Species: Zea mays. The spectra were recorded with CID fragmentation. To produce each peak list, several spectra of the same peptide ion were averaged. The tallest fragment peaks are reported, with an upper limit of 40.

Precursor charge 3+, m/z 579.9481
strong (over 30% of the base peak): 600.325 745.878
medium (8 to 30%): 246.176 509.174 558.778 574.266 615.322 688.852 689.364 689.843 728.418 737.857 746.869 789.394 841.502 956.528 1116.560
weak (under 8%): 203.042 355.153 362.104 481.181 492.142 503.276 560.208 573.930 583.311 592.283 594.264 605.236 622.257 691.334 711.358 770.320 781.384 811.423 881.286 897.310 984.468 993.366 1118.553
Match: C(cam)SNFLC(cam)DLKPGAEVK
Confidence in the match: 0.99
Explained intensity: 80% | Bonds covered: 11 of 14
Peak labels:
246.18	y2
355.15	internal-PGAE
362.10	b3
481.18	a4
492.14	b4-NH3
503.28	y5
509.17	b4
558.78	y10²⁺
573.93	precursor-H2O³⁺
574.27	precursor-NH3³⁺
594.26	a5
600.33	y6
605.24	b5-NH3
615.32	y11²⁺
622.26	b5
688.85	y12²⁺
689.36	y12²⁺ iso1
728.42	y7
745.88	y13²⁺
789.39	y14²⁺
841.50	y8
897.31	b7
956.53	y9
993.37	b8-NH3
1116.56	y10